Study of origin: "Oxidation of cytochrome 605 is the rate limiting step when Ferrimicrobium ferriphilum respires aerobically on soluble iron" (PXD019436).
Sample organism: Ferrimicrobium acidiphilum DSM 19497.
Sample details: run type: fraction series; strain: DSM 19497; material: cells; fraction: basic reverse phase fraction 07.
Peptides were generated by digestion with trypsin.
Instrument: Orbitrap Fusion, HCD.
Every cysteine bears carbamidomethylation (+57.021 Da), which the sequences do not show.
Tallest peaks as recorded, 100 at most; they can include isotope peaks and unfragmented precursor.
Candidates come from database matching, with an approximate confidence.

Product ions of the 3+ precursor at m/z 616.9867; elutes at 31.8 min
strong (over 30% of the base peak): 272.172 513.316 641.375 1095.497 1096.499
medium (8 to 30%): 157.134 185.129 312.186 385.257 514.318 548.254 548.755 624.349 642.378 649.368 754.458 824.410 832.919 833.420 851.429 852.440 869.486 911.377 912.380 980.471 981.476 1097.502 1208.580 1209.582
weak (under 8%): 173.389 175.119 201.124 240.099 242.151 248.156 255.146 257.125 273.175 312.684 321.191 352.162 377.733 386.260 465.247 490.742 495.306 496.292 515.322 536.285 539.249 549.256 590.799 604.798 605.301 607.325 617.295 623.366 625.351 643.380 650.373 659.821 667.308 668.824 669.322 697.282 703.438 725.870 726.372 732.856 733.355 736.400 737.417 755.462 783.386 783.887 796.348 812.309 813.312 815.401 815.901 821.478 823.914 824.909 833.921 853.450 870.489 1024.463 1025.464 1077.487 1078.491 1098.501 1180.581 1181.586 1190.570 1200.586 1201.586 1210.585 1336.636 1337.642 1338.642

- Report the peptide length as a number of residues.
  It contains 16 residues.

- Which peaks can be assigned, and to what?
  {"157.13": "a2", "175.12": "y1", "185.13": "b2", "201.12": "internal LS", "242.15": "internal LQ", "255.15": "y2-NH3", "257.13": "internal QQ", "272.17": "y2", "273.18": "y2 iso1", "321.19": "y5++", "352.16": "internal VDH", "377.73": "y6++", "385.26": "y3", "386.26": "y3 iso1", "465.25": "internal LVDH", "490.74": "b9++", "495.31": "y4-H2O", "496.29": "y4-NH3", "513.32": "y4", "514.32": "y4 iso1", "515.32": "y4 iso2", "536.29": "b5", "539.25": "b10-H2O++", "548.25": "b10++", "548.76": "b10++ iso1", "549.26": "b10++ iso2", "604.80": "b11++", "605.30": "b11++ iso1", "624.35": "y5-NH3", "625.35": "y5-NH3 iso1", "641.38": "y5", "642.38": "y5 iso1", "643.38": "y5 iso2", "649.37": "b6", "650.37": "b6 iso1", "659.82": "b12-H2O++", "668.82": "b12++", "669.32": "b12++ iso1", "725.87": "y12++", "726.37": "y12++ iso1", "732.86": "b13++", "733.36": "b13++ iso1", "736.40": "b7", "754.46": "y6", "755.46": "y6 iso1", "783.39": "y13++", "783.89": "y13++ iso1", "823.91": "y14-H2O++", "824.41": "y14-NH3++", "824.91": "y14-NH3++ iso1", "832.92": "y14++", "833.42": "b8-H2O", "851.43": "b8", "869.49": "y7", "870.49": "y7 iso1", "980.47": "b9", "981.48": "b9 iso1", "1077.49": "b10-H2O", "1078.49": "b10-H2O iso1", "1095.50": "b10", "1096.50": "b10 iso1", "1097.50": "b10 iso2", "1098.50": "b10 iso3", "1180.58": "a11", "1181.59": "a11 iso1", "1190.57": "b11-H2O", "1200.59": "y10", "1201.59": "y10 iso1", "1208.58": "b11", "1209.58": "b11 iso1", "1210.59": "b11 iso2", "1336.64": "b12", "1337.64": "b12 iso1", "1338.64": "b12 iso2"}

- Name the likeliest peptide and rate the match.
  ALVDHLSDEDLQQLPR
Confidence: 0.99

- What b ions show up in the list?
  b2, b5, b6, b7, b8, b9, b10, b11, b12 and b13.

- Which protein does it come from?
  Pyruvate dehydrogenase E1 component (aceE, A0A0D8FY29), residues 400 to 415.